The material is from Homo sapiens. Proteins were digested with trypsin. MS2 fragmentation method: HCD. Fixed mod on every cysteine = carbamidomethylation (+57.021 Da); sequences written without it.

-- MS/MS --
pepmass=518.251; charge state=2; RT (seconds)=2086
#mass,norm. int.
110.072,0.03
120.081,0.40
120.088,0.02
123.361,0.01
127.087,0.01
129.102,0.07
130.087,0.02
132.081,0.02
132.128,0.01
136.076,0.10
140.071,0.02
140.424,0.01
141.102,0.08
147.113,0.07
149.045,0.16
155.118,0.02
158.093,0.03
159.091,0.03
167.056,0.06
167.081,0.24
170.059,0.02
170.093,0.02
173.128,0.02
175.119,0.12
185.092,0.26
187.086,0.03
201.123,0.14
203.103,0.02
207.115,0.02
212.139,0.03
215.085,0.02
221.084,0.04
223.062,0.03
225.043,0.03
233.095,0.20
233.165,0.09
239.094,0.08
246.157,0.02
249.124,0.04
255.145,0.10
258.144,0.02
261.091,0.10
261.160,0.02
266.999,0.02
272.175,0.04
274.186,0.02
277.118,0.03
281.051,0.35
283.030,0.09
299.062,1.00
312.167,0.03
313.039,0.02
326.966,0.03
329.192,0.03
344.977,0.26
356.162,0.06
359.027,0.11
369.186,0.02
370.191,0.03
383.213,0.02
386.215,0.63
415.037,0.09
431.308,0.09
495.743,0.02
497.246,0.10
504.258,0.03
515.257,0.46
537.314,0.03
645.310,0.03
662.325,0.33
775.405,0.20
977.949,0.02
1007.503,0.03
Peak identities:
y1	175.12
y2	272.18
y3	329.19
y4	386.22
y5	515.26
y6	662.33
y7	775.41
b2	261.09
y1-NH3	158.09
y2-NH3	255.15
y3-NH3	312.17
y4-NH3	369.19
y5-H2O	497.25
y5-H2O++	249.12
b3-H2O	356.16
a2	233.10
LF-CO internal	233.17
LF internal	261.16
FE internal	277.12
immonium F	120.08
Putative IDs:
  EMLFEGGPR, secure, 99%
Theoretical neutral mass: 1034.4855 Da
Share of listed intensity explained: 43%
Backbone bonds with an ion: 7 of 8
Protein match: Nuclear pore membrane glycoprotein 210 (NUP210, Q8TEM1)
Position in protein: 661-669
Species: Homo sapiens
Order not fixed by the main ion series: E1-M2